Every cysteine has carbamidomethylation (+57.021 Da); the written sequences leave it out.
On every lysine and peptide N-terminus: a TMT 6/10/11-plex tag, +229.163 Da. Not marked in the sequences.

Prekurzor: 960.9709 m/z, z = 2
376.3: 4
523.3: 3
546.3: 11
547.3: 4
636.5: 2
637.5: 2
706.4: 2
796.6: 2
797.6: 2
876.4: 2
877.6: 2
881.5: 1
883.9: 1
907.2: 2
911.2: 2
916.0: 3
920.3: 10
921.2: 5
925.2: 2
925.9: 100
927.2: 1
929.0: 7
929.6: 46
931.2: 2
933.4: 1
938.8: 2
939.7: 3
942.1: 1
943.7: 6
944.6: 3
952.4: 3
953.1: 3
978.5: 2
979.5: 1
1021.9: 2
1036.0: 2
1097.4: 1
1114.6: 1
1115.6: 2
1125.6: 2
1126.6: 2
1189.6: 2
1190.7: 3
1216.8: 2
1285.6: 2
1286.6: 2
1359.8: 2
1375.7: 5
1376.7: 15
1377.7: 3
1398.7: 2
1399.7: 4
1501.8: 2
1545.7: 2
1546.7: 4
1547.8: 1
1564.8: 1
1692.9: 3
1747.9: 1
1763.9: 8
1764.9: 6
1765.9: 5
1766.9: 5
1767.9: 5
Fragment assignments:
546.3  b4
943.7  y5
1375.7  y9
547.3  b4 iso1
376.3  y1
523.3  y2
944.6  y5 iso1
978.5  b8
1125.6  b9
1285.6  b10
1286.6  b10 iso1
636.5  y3
1126.6  b9 iso1
1545.7  b12
706.4  b5
979.5  b8 iso1
Best candidate: GGSDCTGNFCLFK - very likely, 90%
PTMs: only the fixed ones
Chemical formula: C77[13C]8H131N19[15N]2O25S2
Intensity explained: 15%
Backbone bonds with an ion: 7 of 12
Protein: Serotransferrin (Tf, Q921I1)
Measured neutral mass: 1919.927 Da
Order taken from the database: G1-D4, T6-N8

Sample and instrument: organism=Mus musculus. The protease used was trypsin. Spectra from Orbitrap Fusion Lumos, fragmentation method CID. Expect fragment mass errors of up to 0.5 m/z.